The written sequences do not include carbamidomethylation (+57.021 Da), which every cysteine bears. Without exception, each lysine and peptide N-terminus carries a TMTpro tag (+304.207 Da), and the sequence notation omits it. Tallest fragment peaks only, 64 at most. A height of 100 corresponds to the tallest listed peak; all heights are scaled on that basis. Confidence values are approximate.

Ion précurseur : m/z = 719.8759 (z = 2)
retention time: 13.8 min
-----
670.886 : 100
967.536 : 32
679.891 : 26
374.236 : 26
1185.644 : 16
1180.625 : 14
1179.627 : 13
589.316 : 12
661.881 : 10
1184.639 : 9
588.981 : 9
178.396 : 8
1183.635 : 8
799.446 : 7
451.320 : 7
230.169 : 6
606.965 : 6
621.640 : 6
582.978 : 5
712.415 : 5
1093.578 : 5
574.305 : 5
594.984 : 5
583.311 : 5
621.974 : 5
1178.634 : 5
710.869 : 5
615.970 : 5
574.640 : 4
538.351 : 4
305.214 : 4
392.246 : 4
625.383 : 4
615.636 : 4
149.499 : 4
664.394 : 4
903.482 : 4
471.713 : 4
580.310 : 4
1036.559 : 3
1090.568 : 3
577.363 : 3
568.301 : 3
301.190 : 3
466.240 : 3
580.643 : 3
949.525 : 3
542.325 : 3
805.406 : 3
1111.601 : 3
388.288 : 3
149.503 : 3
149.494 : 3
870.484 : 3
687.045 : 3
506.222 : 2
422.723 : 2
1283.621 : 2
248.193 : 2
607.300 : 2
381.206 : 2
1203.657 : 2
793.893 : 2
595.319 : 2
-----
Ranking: {"S(+79.97)PASSSSK": 0.99}
Modified residues: phosphorylation on S1 | Formula: C45[13C]14H102N11[15N]4O23P | Error: +0.7 ppm | Matched intensity: 37% | Bonds covered: 7 of 7 | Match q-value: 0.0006 | Observed mass: 1437.737 Da | Residues whose order the peaks leave open: none
Fragment annotation:
305.214: tag ion
451.320: y1
538.351: y2
542.325: b3-98
625.383: y3
670.886: prec-98^2
710.869: prec-18^2
712.415: y4
799.446: y5
870.484: y6
949.525: y7-18
967.536: y7

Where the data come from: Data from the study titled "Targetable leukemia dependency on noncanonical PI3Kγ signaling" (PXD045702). The sample under study is from Homo sapiens. Experimental condition: extract: phosphopeptide enrichment (Fe-NTA). Proteins were proteolysed with trypsin. Peptides were fragmented with HCD and the spectra were recorded on Orbitrap Fusion Lumos.